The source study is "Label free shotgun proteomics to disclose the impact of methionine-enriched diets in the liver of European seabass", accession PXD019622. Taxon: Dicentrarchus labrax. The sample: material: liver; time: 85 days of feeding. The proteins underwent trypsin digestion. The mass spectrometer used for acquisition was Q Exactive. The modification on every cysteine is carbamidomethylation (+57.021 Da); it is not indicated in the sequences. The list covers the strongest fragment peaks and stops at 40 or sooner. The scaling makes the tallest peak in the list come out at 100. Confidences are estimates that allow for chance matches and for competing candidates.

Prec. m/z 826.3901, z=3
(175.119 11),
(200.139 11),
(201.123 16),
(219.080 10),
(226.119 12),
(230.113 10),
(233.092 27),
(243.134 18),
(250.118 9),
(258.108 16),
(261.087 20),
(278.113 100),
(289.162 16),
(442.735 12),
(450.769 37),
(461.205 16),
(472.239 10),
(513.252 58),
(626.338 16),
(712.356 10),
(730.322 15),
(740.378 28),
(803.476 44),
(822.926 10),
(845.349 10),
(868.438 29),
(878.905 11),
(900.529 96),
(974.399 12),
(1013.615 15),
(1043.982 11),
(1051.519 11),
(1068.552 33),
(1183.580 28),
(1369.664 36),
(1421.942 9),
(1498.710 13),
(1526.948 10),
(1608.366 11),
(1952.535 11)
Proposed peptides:
1. YNLSMLEQEWDSLQNISHNR (99%)
PTMs: none | Calculated mass: 2476.1441 Da | Matched intensity: 57% | Bonds covered: 12 of 19 | From protein: Desmoplakin a (LOC127373778, A0A8C4HWH1) | Location: 246-265 | Measured neutral mass: 2476.148 Da | Stretches of unproven order: Y1-N2, S4-Q8, S12-L13, S17-H18
Peak annotations: 175.12 y1 | 201.12 internal LS | 219.08 internal SM | 230.11 internal EQ-28 | 243.13 internal LE | 250.12 a2 | 258.11 internal EQ | 261.09 b2-17 | 278.11 b2 | 289.16 y2 | 461.21 b4-17 | 513.25 y4 | 626.34 y5 | 740.38 y6 | 868.44 y7 | 1043.98 y17^2 | 1051.52 y9-17 | 1068.55 y9 | 1183.58 y10 | 1369.66 y11 | 1498.71 y12